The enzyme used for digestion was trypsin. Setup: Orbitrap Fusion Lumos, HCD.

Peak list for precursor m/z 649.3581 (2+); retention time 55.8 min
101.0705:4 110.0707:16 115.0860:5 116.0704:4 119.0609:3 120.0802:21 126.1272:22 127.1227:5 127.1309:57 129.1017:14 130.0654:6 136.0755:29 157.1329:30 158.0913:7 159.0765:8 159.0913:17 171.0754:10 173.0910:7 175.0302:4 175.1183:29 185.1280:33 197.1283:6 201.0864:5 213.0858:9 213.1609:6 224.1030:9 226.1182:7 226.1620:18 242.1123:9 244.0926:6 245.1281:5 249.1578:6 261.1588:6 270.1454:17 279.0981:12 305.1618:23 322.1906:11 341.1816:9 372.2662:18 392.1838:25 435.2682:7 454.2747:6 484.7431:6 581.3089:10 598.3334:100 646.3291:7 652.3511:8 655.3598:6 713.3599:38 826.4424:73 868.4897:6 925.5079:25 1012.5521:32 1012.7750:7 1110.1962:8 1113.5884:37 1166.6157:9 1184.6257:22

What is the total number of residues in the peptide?
Length: 11 residues.

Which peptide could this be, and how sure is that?
IATSVLDYLFR
How sure: 99%

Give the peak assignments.
F immonium = 120.0802 | Y immonium = 136.0755 | a2 = 157.1329 | y1-17 = 158.0913 | AT internal = 173.0910 | y1 = 175.1183 | b2 = 185.1280 | VL internal = 213.1609 | LF internal = 261.1588 | DY internal = 279.0981 | y2-17 = 305.1618 | y3 = 435.2682 | y4-17 = 581.3089 | y4 = 598.3334 | y5 = 713.3599 | y6 = 826.4424 | y7 = 925.5079 | y8 = 1012.5521 | y9 = 1113.5884 | y10-18 = 1166.6157 | y10 = 1184.6257

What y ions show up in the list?
y1, y3, y4, y5, y6, y7, y8, y9 and y10.

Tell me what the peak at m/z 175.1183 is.
The signal at m/z 175.1183 is annotated y1: the last residue (R), charge 1+.

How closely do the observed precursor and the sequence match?
The m/z should be 649.3612 in theory, so the error is -4.7 ppm.